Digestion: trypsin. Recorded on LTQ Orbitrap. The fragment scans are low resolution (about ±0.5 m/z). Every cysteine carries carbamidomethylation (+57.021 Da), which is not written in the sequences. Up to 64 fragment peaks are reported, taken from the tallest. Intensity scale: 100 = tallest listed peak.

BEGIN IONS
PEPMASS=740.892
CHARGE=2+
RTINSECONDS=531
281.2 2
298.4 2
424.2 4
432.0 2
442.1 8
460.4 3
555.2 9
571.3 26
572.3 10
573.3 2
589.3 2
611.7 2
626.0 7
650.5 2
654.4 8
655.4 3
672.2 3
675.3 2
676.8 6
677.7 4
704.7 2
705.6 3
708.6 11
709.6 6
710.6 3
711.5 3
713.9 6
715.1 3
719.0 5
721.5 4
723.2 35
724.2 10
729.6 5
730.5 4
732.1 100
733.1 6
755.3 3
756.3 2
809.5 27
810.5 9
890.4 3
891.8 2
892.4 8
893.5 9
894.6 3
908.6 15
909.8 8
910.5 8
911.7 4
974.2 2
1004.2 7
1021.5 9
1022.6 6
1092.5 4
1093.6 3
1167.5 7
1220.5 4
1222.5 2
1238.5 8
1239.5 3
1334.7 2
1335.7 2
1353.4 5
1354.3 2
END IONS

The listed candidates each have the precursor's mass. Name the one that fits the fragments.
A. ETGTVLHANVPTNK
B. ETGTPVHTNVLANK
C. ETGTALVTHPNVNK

Answer C: ETGTALVTHPNVNK. Matched b and y ions per candidate: 8 for A, 5 for B and 14 for C.

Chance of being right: 0.99
Annotated peaks:
ion	m/z
y5	571.3
y6	708.6
y7	809.5
y8	908.6
y9	1021.5
y12++	626.0
b5	460.4
b6	573.3
b9	910.5
b13	1334.7
b5-H2O	442.1
b6-H2O	555.2
b7-H2O	654.4
b9-H2O	892.4
b9-NH3	893.5
precursor-H2O++	732.1
y5 13C	572.3
b7-H2O 13C	655.4
y6 13C	709.6
y7 13C	810.5
b9-NH3 13C	894.6
b9 13C	911.7
y9 13C	1022.6
b13 13C	1335.7